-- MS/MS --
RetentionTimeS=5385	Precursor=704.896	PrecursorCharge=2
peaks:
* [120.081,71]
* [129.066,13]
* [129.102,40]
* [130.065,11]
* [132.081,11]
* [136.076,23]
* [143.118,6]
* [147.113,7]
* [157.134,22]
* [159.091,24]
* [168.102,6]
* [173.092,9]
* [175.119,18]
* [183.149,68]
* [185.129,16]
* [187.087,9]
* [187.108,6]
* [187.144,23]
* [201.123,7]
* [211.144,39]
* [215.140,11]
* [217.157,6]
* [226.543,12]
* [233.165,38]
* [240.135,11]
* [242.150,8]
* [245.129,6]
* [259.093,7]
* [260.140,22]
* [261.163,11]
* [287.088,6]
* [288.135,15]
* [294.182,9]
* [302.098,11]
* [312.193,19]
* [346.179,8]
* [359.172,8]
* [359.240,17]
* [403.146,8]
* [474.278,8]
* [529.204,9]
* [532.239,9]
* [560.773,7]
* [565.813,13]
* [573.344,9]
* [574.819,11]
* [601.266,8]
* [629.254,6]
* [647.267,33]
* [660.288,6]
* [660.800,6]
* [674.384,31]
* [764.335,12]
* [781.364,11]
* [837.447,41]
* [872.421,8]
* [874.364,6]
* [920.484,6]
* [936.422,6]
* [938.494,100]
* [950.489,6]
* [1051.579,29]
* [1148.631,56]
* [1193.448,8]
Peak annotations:
175.119 y(1) +R
359.240 y(3) +AL
674.384 y(6) +TVD
837.447 y(7) +Y
938.494 y(8) +T
1051.579 y(9) +L
1148.631 y(10) +P
574.819 y(10)++
261.163 b(2) +FL
920.484 y(8)-H2O
565.813 y(10)-H2O++
233.165 a(2)
157.134 internal AL-CO
183.149 internal LP-CO
185.129 internal AL
187.144 internal LT-CO
201.123 internal TV
211.144 internal LP
215.140 internal LT
294.182 internal PLT-H2O
312.193 internal PLT
120.081 Imm-F
136.076 Imm-Y
Top hit: FLPLTYTVDALR, about even or FLPLTYTVDAIR, less likely
Observed mass: 1407.777 Da

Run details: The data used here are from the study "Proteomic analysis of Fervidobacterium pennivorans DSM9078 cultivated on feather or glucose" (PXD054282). The analysed material came from Fervidobacterium pennivorans DSM 9078. The protein sample was treated with trypsin for digestion. Run on Orbitrap Exploris 480.